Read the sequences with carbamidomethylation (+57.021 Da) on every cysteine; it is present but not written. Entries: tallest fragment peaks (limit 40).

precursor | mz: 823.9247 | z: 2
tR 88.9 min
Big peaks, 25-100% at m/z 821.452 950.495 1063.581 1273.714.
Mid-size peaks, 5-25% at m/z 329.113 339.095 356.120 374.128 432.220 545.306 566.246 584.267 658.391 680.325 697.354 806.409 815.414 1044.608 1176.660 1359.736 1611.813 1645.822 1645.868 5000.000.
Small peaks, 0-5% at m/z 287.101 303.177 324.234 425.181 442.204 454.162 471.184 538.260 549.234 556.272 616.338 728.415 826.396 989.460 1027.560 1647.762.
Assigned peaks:
303.18 y2
432.22 y3
545.31 y4
658.39 y5
821.45 y6
950.50 y7
1063.58 y8
1176.66 y9
1273.71 y10
287.10 b3
374.13 b4
471.18 b5
584.27 b6
697.35 b7
826.40 b8
989.46 b9
356.12 b4-H2O
454.16 b5-NH3
680.33 b7-NH3
556.27 a6
815.41 precursor-NH3++
616.34 int PIIEY
Top hit: DNGSPIIEYILEQR
Probability correct: 0.99
Chemical formula: C72H115N19O25 | Error: +2.2 ppm | Intensity explained: 72% | Bond coverage: 10 of 13 | Measured neutral mass: 1645.835 Da | Order not fixed by the main ion series: D1-G3, Q13-R14

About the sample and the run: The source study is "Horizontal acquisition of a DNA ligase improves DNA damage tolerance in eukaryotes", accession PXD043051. The sample material stems from Adineta vaga. Proteolysis: trypsin. Instrument: timsTOF Pro.